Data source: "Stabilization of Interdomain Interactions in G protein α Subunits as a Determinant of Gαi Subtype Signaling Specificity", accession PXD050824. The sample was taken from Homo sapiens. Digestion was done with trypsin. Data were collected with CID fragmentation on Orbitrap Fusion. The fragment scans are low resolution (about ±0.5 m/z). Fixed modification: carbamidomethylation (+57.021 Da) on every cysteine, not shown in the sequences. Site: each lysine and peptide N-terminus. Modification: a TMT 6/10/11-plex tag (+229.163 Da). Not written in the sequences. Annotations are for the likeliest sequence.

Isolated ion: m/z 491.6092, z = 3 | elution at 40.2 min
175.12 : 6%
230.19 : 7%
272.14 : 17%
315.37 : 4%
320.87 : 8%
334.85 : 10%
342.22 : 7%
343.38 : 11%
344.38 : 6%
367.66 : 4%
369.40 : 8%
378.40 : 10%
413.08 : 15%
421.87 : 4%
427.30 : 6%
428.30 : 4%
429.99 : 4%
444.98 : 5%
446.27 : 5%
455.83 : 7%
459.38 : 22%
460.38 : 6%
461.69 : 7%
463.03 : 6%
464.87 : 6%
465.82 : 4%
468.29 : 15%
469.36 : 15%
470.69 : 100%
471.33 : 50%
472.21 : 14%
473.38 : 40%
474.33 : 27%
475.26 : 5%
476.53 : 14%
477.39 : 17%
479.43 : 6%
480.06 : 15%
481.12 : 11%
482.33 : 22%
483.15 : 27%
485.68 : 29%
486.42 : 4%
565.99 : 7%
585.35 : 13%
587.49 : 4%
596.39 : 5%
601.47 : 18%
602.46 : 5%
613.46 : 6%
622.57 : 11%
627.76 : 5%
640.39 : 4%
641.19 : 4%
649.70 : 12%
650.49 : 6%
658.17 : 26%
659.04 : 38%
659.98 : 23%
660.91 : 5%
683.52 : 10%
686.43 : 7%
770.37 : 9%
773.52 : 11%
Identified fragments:
175.12  y_1
272.14  y_2
315.37  a_1
343.38  b_1
378.40  b_5-H2O²⁺
444.98  y_8²⁺
468.29  y_4-NH3
471.33  b_2
472.21  b_2 iso1
565.99  y_10²⁺
585.35  b_3
601.47  b_9²⁺
613.46  y_5
686.43  b_4
773.52  b_5
ID: IQNTSSQGRPR
P(correct): 0.99
Mods: only the fixed ones | Theoretical neutral mass: 1471.8058 Da | Precursor mass error: -0.0 ppm | Bonds covered: 8 of 10 | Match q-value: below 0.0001 | Protein: Inactive serine/threonine-protein kinase TEX14 (TEX14, Q8IWB6) | Location: 860-870 | Measured neutral mass: 1471.806 Da